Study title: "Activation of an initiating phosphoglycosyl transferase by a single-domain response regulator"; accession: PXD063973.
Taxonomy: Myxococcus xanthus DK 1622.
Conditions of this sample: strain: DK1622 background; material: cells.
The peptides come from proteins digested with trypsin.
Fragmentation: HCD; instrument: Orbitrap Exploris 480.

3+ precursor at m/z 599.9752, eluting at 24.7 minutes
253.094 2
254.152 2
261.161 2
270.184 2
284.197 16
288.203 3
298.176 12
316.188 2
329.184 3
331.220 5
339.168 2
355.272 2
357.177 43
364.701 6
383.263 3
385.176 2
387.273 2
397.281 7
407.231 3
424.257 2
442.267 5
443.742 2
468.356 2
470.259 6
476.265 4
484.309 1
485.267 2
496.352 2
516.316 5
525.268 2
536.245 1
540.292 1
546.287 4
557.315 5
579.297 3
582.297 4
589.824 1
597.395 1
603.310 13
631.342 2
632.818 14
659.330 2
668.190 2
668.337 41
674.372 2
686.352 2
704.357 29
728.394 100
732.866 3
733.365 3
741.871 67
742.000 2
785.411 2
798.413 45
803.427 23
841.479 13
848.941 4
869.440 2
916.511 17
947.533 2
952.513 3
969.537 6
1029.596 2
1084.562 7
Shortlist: {"TTLFATNYSLEPERR": "99%"}
Modifications: none; Theoretical neutral mass: 1796.9057 Da; Precursor mass error: -1.1 ppm; Share of listed intensity explained: 37%; Bonds covered: 11 of 14; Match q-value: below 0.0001; Protein: AAA+ ATPase domain-containing protein (MXAN_4873, Q1D2U3); Location: 229-243; Precursor neutral mass: 1796.904 Da; Order not shown by the fragments: S9-L10, P12-E13
Peak identities:
331.220 y2
557.315 y4
686.352 y5
443.742 y7^2
525.268 y8^2
582.297 y9^2
632.818 y10^2
668.337 y11^2
741.871 y12^2
798.413 y13^2
848.941 y14^2
316.188 b3
540.292 y4-17
869.440 y7-17
659.330 y11-18^2
732.866 y12-18^2
733.365 y12-17^2
298.176 b3-18
Probably mixed in: LDQLPDEVLR (2+, m/z 599.33): y2 288.203, b3 357.177, y3 387.273, b4 470.259, y4 516.316, y5 631.342, y6 728.394, y7 841.479, y8 969.537, y9 1084.562